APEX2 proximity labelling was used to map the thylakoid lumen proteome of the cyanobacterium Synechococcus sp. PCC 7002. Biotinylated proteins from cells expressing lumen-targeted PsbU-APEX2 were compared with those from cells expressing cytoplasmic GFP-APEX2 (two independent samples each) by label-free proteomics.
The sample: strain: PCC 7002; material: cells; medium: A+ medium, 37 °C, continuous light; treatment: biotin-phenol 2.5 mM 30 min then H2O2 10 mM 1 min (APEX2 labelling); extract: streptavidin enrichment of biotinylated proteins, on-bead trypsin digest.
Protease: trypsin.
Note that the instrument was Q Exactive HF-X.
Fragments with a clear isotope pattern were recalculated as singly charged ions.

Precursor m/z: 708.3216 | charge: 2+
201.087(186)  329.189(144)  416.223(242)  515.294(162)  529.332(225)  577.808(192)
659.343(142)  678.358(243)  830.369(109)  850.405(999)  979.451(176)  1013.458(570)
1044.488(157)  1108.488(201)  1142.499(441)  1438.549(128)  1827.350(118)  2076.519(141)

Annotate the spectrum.
m/z 329.189: y3 +GPR
m/z 416.223: y4 +S
m/z 515.294: y5 +V
m/z 678.358: y6 +Y
m/z 850.405: y8 +GD
m/z 1013.458: y9 +Y
m/z 1142.499: y10 +E
m/z 201.087: AE internal

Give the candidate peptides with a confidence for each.
TTAEYGDYVSGPR (0.90)

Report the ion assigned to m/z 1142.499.
Ion: y10. m/z: 1142.499. Corresponds to the last 10 residues (EYGDYVSGPR), charge 1+.

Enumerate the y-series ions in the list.
y3, y4, y5, y6, y8, y9 and y10.

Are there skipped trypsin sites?
Count: 0.

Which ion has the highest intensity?
It is y8 at m/z 850.405: the last 8 residues (GDYVSGPR), charge 1+.